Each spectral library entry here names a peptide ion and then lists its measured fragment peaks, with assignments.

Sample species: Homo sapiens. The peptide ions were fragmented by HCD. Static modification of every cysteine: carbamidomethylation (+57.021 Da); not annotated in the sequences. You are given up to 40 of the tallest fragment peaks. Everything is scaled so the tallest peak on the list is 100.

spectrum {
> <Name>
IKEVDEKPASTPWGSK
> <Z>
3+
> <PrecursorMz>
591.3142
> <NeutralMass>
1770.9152
129.103 100 y1-18;
136.076 7;
141.103 4 int PA-28;
147.113 4 y1;
169.098 5 int PA;
201.124 4;
240.135 18;
242.187 9 b2;
245.078 6 int DE;
286.140 5 int STP;
291.167 8 y3;
326.136 5 int EVD-18;
344.146 5 int EVD;
355.162 3;
371.230 8 b3;
465.739 22 y9^2;
472.241 5 int KEVD;
473.188 5 int EVDE;
529.786 4 y10^2;
547.946 4;
553.620 13 y15^3;
574.300 26 y5;
585.321 8 b5;
594.308 6 y11^2;
601.286 5;
651.824 6 y12^2;
673.374 3;
675.349 5 y6;
701.356 8 y13^2;
714.369 3 b6;
729.379 5;
756.873 9 y14-18^2;
762.388 15 y7;
765.877 30 y14^2;
829.924 11 y15^2;
833.418 11 y8;
842.466 5 b7;
889.443 3;
912.460 5 y9-18;
930.470 64 y9
}
Conf.: 99%

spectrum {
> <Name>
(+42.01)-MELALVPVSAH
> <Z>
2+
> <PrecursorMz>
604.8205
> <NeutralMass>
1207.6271
120.081 5;
146.063 4 a1;
156.077 9 y1;
171.112 3;
174.058 16 b1;
175.118 3;
227.113 3 y2;
242.150 15;
260.107 4;
286.103 13;
288.202 3;
298.214 3 int LAL;
303.101 53 b2;
304.109 4;
314.144 9 y3;
388.190 12 a3;
403.067 5;
416.185 59 b3;
487.221 77 b4;
510.267 100 y5;
581.297 5;
600.301 28 b5;
609.336 60 y6;
653.795 3;
659.895 4;
660.393 5;
676.384 10;
677.379 10;
684.376 5;
688.817 3;
690.839 3;
699.370 4 b6;
722.416 60 y7;
758.441 10;
785.421 4;
790.464 13;
793.456 47 y8;
903.553 5;
906.544 11 y9;
966.536 15
}
Conf.: 99%

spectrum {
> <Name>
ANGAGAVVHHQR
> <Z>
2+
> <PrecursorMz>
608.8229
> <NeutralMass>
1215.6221
110.072 19 Imm-H;
115.051 14;
132.082 20;
153.103 20;
175.120 25 y1;
187.087 28;
201.106 29;
229.101 23;
243.110 21 b3;
246.125 72;
269.125 15;
274.120 51;
289.152 20;
300.137 14;
303.179 34 y2;
338.686 16;
354.142 15 b5-17;
355.072 15;
440.239 63 y3;
452.252 37 y8^2;
482.247 21;
482.582 19;
487.770 19 y9^2;
516.281 49 y10^2;
546.338 19;
573.302 46 y11^2;
577.298 100 y4;
600.310 30 precursor-17^2;
616.320 14;
665.839 15;
674.345 13;
675.379 20;
676.367 91 y5;
700.268 25;
714.358 15;
718.279 18;
722.868 29;
775.432 49 y6;
903.494 74 y8;
1031.561 17 y10
}
Conf.: 99%

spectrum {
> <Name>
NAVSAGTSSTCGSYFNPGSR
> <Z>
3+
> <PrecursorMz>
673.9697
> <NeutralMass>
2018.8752
120.081 22 Imm-F;
129.103 8;
133.043 15 Imm-C(cam);
136.076 50 Imm-Y;
141.066 12;
158.093 59 a2;
175.119 23 y1;
186.088 58 b2;
208.617 10 y4^2;
210.334 10;
226.119 16;
246.182 11;
268.130 13 b3-17;
285.156 59 b3;
286.104 12;
304.162 8;
314.099 14;
317.147 8 int SAGT;
372.189 8 b4;
399.199 18 y4-17;
416.226 100 y4;
429.198 12;
433.205 9;
442.158 20;
488.307 9;
513.241 9 y5-17;
530.269 60 y5;
548.232 28;
661.315 30;
677.337 99 y6;
808.384 47;
840.400 53 y7;
919.419 9;
927.432 33 y8;
936.444 13;
984.454 92 y9;
1144.484 47 y10;
1245.532 14 y11;
1332.565 14 y12;
1419.600 8 y13
}
Conf.: 99%